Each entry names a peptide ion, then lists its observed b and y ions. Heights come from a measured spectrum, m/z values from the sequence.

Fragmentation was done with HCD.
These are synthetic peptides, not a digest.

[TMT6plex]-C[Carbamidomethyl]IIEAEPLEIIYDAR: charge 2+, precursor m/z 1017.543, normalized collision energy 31
[175.119,12] y1
[246.156,100] y2
[390.201,20] b1
[503.285,16] b2
[616.369,19] b3
[745.412,19] b4
[750.414,6] y6
[816.449,14] b5
[945.491,38] b6
[1089.594,30] y9
[1218.636,10] y10
[1284.671,5] b9
[1289.674,16] y11
[1418.716,17] y12
[1510.839,6] b11
[1531.800,17] y13
[1788.929,23] b13

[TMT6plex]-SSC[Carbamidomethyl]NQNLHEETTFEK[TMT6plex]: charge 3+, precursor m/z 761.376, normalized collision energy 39
[317.202,10] b1
[376.276,41] y1
[404.234,14] b2
[505.318,30] y2
[564.265,23] b3
[585.780,18] b8^2
[625.317,9] y8^2
[650.301,23] b9^2
[652.387,39] y3
[678.308,24] b4
[714.822,15] b10^2
[753.434,32] y4
[806.366,31] b5
[854.482,34] y5
[920.409,100] b6
[983.525,29] y6
[1033.493,44] b7
[1112.567,39] y7
[1249.626,8] y8

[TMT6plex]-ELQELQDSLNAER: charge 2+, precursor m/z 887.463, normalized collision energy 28
[175.119,48] y1
[304.162,5] y2
[359.213,50] b1
[375.199,6] y3
[472.297,32] b2
[489.242,7] y4
[600.355,23] b3
[602.326,3] y5
[689.358,100] y6
[729.398,30] b4
[804.385,10] y7
[842.482,20] b5
[932.443,11] y8
[970.541,11] b6
[1045.527,16] y9
[1085.568,45] b7
[1172.600,5] b8
[1174.570,9] y10
[1285.684,5] b9
[1302.628,9] y11
[1399.727,2] b10
[1415.713,8] y12
[1470.764,1] b11
[1599.806,4] b12

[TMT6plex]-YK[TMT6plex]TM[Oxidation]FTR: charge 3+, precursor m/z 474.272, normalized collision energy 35
[175.119,100] y1
[276.167,7] y2
[375.749,15] b2^2
[393.234,14] b1
[423.235,10] y3
[426.273,32] b3^2
[499.791,24] b4^2
[573.325,9] b5^2
[623.849,16] b6^2
[851.539,1] b3
[998.575,3] b4
[1028.576,5] y6

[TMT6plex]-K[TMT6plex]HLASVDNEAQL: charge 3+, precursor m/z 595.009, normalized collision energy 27
[132.102,7] y1
[260.160,25] y2
[331.198,3] y3
[362.747,3] b2^2
[419.289,4] b3^2
[454.808,9] b4^2
[498.324,8] b5^2
[547.858,15] b6^2
[587.428,1] b1
[605.371,38] b7^2
[662.393,45] b8^2
[726.914,100] b9^2
[762.433,84] b10^2
[826.462,9] b11^2

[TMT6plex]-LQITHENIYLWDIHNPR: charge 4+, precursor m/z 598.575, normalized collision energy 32
[175.119,16] y1
[262.140,39] y4^2
[272.172,27] y2
[318.682,44] y5^2
[343.254,4] b1
[376.196,8] y6^2
[386.215,42] y3
[411.755,15] b5^2
[469.236,12] y7^2
[471.313,25] b2
[476.277,26] b6^2
[523.274,61] y4
[525.778,5] y8^2
[533.298,69] b7^2
[569.618,7] y13^3
[584.397,16] b3
[589.840,100] b8^2
[607.309,8] y9^2
[636.358,28] y5
[663.851,5] y10^2
[671.372,68] b9^2
[685.445,28] b4
[720.873,7] y11^2
[727.914,33] b10^2
[751.385,44] y6
[785.394,5] y12^2
[820.954,16] b11^2
[822.503,7] b5
[853.924,5] y13^2
[878.467,26] b12^2
[937.464,25] y7
[951.546,4] b6
[1050.548,7] y8
[1065.589,3] b7
[1213.611,6] y9

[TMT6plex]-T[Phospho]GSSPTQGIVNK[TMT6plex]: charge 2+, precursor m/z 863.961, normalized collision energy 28
[376.276,49] y1
[411.184,100] b1
[468.206,9] b2
[490.319,66] y2
[543.329,7] y8^2
[555.238,21] b3
[586.845,3] y9^2
[589.387,53] y3
[642.270,27] b4
[702.471,9] y4
[739.323,3] b5
[759.493,41] y5
[840.370,3] b6
[887.551,15] y6
[968.429,9] b7
[988.599,4] y7
[1025.450,4] b8
[1085.652,54] y8
[1138.534,9] b9
[1172.684,19] y9
[1237.603,9] b10
[1259.716,5] y10
[1316.737,47] y11
[1351.646,7] b11

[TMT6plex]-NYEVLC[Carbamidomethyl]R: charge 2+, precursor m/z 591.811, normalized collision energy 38
[175.119,100] y1
[335.150,14] y2
[344.213,43] b1
[448.234,11] y3
[507.276,23] b2
[547.302,32] y4
[636.319,85] b3
[676.345,11] y5
[735.387,66] b4
[839.408,15] y6
[848.472,28] b5

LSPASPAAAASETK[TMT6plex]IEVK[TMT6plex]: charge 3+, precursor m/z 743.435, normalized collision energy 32
[201.123,2] b2
[369.213,1] b4
[376.276,9] y1
[456.245,3] b5
[475.344,4] y2
[537.868,2] y5^2
[588.392,6] y6^2
[604.387,4] y3
[652.913,4] y7^2
[695.372,1] b8
[696.429,17] y8^2
[717.471,4] y4
[731.948,21] y9^2
[767.466,28] y10^2
[802.985,23] y11^2
[838.503,14] y12^2
[887.030,100] y13^2
[930.546,28] y14^2
[966.064,12] y15^2
[1014.591,11] y16^2
[1304.819,1] y7
[1391.851,1] y8

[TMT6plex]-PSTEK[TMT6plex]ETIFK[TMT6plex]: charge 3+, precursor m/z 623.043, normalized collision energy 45
[376.276,100] y1
[414.255,17] b2
[515.303,17] b3
[523.344,57] y2
[565.827,22] b6^2
[612.392,5] y6^2
[616.350,37] b7^2
[636.428,20] y3
[644.345,24] b4
[672.892,6] b8^2
[727.437,6] y8^2
[737.476,23] y4
[866.518,18] y5
[1130.646,5] b6

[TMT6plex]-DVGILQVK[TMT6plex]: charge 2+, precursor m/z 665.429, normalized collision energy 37
[345.197,100] b1
[376.276,77] y1
[444.266,36] b2
[475.344,48] y2
[501.287,77] b3
[603.403,45] y3
[614.371,77] b4
[716.487,51] y4
[727.455,54] b5
[829.571,10] y5
[855.514,59] b6
[886.592,36] y6
[954.582,25] b7
[985.661,26] y7

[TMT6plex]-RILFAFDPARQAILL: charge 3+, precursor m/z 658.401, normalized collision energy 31
[132.102,8] y1
[245.186,16] y2
[380.258,1] b4^2
[415.776,4] b5^2
[441.282,2] y8^2
[489.310,5] b6^2
[546.824,100] b7^2
[708.919,3] b10^2
[772.949,1] b11^2
[784.504,1] y7
[794.466,2] y14^2
[808.467,14] b12^2
[830.545,2] b5
[865.009,38] b13^2
[881.557,41] y8
[921.551,13] b14^2
[996.584,3] y9
[1092.640,7] b7
[1143.652,2] y10